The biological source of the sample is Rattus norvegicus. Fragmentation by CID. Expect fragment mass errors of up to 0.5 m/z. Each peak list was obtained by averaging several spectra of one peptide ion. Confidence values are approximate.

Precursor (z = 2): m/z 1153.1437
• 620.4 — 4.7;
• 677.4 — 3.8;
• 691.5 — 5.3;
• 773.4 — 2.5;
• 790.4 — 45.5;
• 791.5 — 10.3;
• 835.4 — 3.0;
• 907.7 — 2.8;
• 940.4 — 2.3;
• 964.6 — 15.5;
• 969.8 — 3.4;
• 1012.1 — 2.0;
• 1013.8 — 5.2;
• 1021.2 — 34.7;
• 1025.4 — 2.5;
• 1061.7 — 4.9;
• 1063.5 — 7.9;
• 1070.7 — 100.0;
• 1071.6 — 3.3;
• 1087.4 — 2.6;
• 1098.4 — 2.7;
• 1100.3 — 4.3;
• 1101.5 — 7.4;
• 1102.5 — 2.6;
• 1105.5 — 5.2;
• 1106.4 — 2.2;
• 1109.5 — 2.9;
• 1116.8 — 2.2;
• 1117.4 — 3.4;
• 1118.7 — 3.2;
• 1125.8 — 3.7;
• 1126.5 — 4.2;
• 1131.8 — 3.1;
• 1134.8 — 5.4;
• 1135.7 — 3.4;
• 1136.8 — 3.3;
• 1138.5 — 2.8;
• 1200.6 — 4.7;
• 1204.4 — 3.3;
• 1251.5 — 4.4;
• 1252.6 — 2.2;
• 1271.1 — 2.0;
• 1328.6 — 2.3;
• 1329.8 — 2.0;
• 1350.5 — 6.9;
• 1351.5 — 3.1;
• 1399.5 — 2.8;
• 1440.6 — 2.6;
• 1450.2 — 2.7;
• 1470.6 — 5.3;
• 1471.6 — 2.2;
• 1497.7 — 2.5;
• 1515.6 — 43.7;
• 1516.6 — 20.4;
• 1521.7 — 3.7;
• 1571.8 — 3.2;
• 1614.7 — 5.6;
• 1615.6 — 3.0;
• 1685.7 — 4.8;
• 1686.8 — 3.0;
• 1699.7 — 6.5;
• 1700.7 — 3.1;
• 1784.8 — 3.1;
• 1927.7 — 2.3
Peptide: LPPNVVAVPDVVQAATGADILVF
Posterior probability: 99%
PTMs: none
Theoretical neutral mass: 2304.2729 Da
Share of listed intensity explained: 48%
Cleavages seen: 13 of 22
Peak labels: 677.4 -> y6, 835.4 -> y8, 1105.5 -> y11, 1515.6 -> y15, 1614.7 -> y16, 1685.7 -> y17, 1784.8 -> y18, 620.4 -> b6, 691.5 -> b7, 790.4 -> b8, 1101.5 -> b11, 1200.6 -> b12, 1328.6 -> b13, 1399.5 -> b14, 1470.6 -> b15, 1571.8 -> b16, 1699.7 -> b18, 964.6 -> b20 2+, 1087.4 -> y11-H2O, 1497.7 -> y15-H2O, 773.4 -> b8-NH3, 791.5 -> b8 iso1, 1102.5 -> b11 iso1, 1106.4 -> y11 iso1, 1471.6 -> b15 iso1, 1516.6 -> y15 iso1, 1615.6 -> y16 iso1, 1686.8 -> y17 iso1, 1700.7 -> b18 iso1